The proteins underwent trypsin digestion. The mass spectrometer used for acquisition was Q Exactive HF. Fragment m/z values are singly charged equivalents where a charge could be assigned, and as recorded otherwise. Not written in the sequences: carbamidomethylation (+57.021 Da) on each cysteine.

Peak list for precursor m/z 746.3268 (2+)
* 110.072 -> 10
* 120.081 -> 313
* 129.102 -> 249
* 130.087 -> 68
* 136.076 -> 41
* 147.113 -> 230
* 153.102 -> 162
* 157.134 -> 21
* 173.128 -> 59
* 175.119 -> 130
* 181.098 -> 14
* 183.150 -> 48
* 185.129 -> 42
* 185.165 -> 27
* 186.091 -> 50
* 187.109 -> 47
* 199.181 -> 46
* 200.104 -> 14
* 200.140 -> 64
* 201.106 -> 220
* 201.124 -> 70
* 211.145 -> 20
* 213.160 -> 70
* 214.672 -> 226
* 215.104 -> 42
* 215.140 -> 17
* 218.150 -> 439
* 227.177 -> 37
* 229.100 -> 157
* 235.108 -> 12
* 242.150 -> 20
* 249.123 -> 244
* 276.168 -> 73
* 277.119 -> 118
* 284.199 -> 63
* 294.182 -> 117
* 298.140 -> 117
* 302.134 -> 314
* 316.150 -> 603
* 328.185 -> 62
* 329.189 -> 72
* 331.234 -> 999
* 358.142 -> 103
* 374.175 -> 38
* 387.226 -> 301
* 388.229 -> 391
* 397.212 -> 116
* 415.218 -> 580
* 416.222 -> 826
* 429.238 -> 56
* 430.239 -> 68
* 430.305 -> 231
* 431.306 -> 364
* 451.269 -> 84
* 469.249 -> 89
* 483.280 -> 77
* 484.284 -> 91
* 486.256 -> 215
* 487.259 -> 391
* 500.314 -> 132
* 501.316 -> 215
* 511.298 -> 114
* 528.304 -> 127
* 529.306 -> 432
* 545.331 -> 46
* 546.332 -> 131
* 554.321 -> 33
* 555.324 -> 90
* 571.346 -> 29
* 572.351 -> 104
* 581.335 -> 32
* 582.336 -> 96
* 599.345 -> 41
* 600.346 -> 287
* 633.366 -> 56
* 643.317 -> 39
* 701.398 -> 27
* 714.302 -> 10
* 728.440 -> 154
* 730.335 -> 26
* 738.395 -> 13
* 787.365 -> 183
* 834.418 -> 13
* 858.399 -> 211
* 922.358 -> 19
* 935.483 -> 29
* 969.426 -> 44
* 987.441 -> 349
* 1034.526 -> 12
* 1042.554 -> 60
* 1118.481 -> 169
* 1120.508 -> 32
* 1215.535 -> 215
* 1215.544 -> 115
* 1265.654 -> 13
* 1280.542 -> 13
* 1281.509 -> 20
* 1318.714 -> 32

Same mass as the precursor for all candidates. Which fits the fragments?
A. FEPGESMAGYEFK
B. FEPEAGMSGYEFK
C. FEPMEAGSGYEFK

Answer: C (FEPMEAGSGYEFK). The b and y ions that match come to 7 for A, 8 for B and 10 for C.

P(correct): 0.99
Peak annotations: 987.441: y9, 120.081: imm(F), 129.102: y1-H2O, 249.123: a2, 147.113: y1, 1215.535: y11, 858.399: y8, 787.365: y7, 1118.481: y10, 277.119: b2, 294.182: y2, 276.168: y2-H2O, 130.087: y1-NH3, 969.426: y9-H2O, 136.076: imm(Y), 374.175: b3, 730.335: y6